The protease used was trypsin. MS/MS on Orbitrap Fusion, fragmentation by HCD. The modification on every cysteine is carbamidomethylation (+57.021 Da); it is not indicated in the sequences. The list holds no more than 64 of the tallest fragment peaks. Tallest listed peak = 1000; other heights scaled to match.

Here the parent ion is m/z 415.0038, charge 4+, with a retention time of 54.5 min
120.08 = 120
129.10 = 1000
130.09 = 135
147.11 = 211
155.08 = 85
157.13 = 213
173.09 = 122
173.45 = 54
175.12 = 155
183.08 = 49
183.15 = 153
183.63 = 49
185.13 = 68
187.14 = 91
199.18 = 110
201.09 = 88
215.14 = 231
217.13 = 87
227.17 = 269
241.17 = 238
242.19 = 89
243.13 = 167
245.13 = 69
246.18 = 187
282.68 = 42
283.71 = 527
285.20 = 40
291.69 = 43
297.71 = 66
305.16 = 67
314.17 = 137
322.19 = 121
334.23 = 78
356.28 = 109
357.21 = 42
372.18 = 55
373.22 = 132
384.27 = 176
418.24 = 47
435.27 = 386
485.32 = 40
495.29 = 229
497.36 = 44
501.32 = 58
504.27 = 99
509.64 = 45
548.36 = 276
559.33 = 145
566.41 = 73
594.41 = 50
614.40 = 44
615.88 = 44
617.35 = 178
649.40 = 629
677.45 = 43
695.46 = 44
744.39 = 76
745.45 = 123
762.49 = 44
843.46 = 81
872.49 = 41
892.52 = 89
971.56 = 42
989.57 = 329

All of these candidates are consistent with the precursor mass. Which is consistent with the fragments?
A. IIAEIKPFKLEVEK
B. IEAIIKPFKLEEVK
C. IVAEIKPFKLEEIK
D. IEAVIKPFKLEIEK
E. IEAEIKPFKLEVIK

B, that is, IEAIIKPFKLEEVK. The number of matched b and y ions is 10 for A, 13 for B, 1 for C, 3 for D and 3 for E.

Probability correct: 99%
Peak identities: 120.08 Imm-F; 129.10 y1-H2O; 130.09 y1-NH3; 147.11 y1; 215.14 a2; 243.13 b2; 246.18 y2; 314.17 b3; 357.21 y3-H2O; 372.18 internal LEE; 373.22 y6++; 495.29 y8++; 501.32 internal KPFK; 504.27 y4; 559.33 y9++; 615.88 y10++; 617.35 y5; 744.39 internal PFKLEE; 745.45 y6; 892.52 y7; 971.56 y8-H2O; 989.57 y8